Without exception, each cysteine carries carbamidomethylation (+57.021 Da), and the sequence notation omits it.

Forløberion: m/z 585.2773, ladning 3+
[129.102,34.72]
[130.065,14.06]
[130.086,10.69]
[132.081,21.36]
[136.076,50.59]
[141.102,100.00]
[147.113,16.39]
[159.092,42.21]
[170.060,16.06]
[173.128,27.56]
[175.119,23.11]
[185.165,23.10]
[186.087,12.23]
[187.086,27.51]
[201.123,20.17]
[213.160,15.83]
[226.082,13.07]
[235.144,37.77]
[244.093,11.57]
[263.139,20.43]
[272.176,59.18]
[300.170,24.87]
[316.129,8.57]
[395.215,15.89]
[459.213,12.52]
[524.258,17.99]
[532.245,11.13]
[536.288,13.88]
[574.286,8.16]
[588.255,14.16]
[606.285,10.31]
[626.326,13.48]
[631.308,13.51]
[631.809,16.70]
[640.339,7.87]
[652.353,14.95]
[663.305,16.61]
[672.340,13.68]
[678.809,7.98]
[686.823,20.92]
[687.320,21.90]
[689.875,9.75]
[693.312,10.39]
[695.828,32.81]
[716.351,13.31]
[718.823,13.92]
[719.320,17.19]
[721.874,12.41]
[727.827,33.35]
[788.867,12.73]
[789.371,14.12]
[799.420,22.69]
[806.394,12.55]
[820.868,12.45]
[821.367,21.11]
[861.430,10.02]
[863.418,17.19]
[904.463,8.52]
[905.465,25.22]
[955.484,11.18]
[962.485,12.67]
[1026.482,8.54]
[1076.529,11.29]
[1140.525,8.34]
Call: LWENANYFKEHM[Oxidation]R (prob. 0.99)
Error: +3.3 ppm; Backbone bonds with an ion: 11 of 12; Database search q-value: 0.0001; From protein: 8-amino-7-oxononanoate synthase (COPRO5265_1289, B5Y9Z4); Location: 296-308; Organism: Coprothermobacter proteolyticus; Observed mass: 1752.810 Da; Residues whose order the peaks leave open: H11-M12
Fragment assignments:
[129.102,34.72] <n/a>
[130.065,14.06] <n/a>
[130.086,10.69] <n/a>
[132.081,21.36] <n/a>
[136.076,50.59] <imm. Y>
[141.102,100.00] <n/a>
[147.113,16.39] <n/a>
[159.092,42.21] <imm. W>
[170.060,16.06] <n/a>
[173.128,27.56] <n/a>
[175.119,23.11] <y1>
[185.165,23.10] <n/a>
[186.087,12.23] <n/a>
[187.086,27.51] <n/a>
[201.123,20.17] <n/a>
[213.160,15.83] <n/a>
[226.082,13.07] <n/a>
[235.144,37.77] <n/a>
[244.093,11.57] <n/a>
[263.139,20.43] <n/a>
[272.176,59.18] <a2>
[300.170,24.87] <b2>
[316.129,8.57] <n/a>
[395.215,15.89] <y3-CH4SO>
[459.213,12.52] <y3>
[524.258,17.99] <y4-CH4SO>
[532.245,11.13] <n/a>
[536.288,13.88] <n/a>
[574.286,8.16] <y9-CH4SO²⁺>
[588.255,14.16] <y4>
[606.285,10.31] <y9²⁺>
[626.326,13.48] <n/a>
[631.308,13.51] <y10-CH4SO²⁺>
[631.809,16.70] <y10-CH4SO²⁺ 13C>
[640.339,7.87] <n/a>
[652.353,14.95] <y5-CH4SO>
[663.305,16.61] <y10²⁺>
[672.340,13.68] <n/a>
[678.809,7.98] <n/a>
[686.823,20.92] <n/a>
[687.320,21.90] <n/a>
[689.875,9.75] <n/a>
[693.312,10.39] <n/a>
[695.828,32.81] <y11-CH4SO²⁺>
[716.351,13.31] <y5>
[718.823,13.92] <y11-H2O²⁺>
[719.320,17.19] <y11-NH3²⁺>
[721.874,12.41] <n/a>
[727.827,33.35] <y11²⁺>
[788.867,12.73] <y12-CH4SO²⁺>
[789.371,14.12] <y12-CH4SO²⁺ 13C>
[799.420,22.69] <y6-CH4SO>
[806.394,12.55] <n/a>
[820.868,12.45] <y12²⁺>
[821.367,21.11] <y12²⁺ 13C>
[861.430,10.02] <n/a>
[863.418,17.19] <y6>
[904.463,8.52] <n/a>
[905.465,25.22] <n/a>
[955.484,11.18] <n/a>
[962.485,12.67] <y7-CH4SO>
[1026.482,8.54] <y7>
[1076.529,11.29] <y8-CH4SO>
[1140.525,8.34] <y8>

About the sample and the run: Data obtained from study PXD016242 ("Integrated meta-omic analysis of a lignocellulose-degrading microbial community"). Conditions of this sample: organism: SEM1b microbial consortium (Ruminiclostridium thermocellum, Coprothermobacter proteolyticus, Methanothermobacter thermautotrophicus and others); material: cells from culture; medium: spruce cellulose medium; time: 23 h. For digestion, trypsin was used. Instrument used: Q Exactive. Fragmentation used: HCD.